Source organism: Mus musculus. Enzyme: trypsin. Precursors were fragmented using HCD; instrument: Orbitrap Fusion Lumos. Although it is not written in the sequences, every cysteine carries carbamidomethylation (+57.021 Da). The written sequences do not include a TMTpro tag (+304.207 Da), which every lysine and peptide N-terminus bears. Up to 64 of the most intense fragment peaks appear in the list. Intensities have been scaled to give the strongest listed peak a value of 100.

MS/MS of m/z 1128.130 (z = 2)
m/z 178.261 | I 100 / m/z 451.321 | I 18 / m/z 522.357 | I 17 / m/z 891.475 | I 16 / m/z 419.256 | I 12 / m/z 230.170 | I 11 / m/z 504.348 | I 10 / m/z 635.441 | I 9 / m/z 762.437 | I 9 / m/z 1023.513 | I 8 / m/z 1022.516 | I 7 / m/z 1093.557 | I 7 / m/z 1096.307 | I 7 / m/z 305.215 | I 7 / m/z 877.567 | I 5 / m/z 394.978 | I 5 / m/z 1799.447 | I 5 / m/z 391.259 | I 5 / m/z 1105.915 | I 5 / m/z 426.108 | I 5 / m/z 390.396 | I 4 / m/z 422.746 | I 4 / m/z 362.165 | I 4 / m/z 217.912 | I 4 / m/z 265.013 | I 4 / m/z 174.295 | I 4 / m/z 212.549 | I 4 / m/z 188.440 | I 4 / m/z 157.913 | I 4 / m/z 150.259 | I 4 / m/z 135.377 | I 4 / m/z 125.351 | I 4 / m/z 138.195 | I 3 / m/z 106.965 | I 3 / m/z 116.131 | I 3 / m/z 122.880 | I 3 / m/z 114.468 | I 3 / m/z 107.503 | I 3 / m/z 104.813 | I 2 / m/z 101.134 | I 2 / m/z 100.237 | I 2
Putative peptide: NLTEEMAGLDEIIAK
Probability: 99%
Mods: only the fixed ones
Chemical formula: C86[13C]14H169N19[15N]4O32S
Explained intensity: 38%
Bond coverage: 9 of 14
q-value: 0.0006
Stretches of unproven order: L2-E4, G8-D10, E11-I12
Assignments: 451.321: y1, 522.357: y2, 891.475: b5, 419.256: b1, 504.348: a2, 635.441: y3, 762.437: b4, 1023.513: b6 isotope, 1022.516: b6, 1093.557: b7, 305.215: cleaved tag, 877.567: y5, 391.259: a1